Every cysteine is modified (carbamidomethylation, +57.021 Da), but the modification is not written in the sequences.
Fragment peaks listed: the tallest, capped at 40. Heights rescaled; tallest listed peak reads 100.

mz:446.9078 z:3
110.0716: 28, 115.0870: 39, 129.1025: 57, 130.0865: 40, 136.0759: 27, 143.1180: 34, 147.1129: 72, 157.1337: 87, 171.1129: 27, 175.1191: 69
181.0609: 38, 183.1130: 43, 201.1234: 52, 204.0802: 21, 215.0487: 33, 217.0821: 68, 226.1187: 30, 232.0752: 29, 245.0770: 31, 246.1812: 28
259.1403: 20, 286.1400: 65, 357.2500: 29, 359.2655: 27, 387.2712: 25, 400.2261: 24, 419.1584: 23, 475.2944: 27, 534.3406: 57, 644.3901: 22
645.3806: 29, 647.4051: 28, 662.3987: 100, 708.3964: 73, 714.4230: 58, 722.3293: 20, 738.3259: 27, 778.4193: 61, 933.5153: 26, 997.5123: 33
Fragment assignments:
147.1129	y1
129.1025	y1-H2O
201.1234	a2
130.0865	y1-NH3
997.5123	y8
110.0716	immonium H
933.5153	y8-CH4SO
Call: EVLPQM(ox)VEHLK [60%]

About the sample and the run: Species listed for the study: Spodoptera frugiperda and Trichoplusia ni. Recorded for this sample: strain: Sf21; material: cells; extract: tryptic peptides, high pH reversed-phase prefractionated; method: MaxQuant Andromeda peak list, HCD FTMS. For digestion, trypsin was used. Processing: isotope clusters collapsed and converted to charge 1; other peaks left as measured.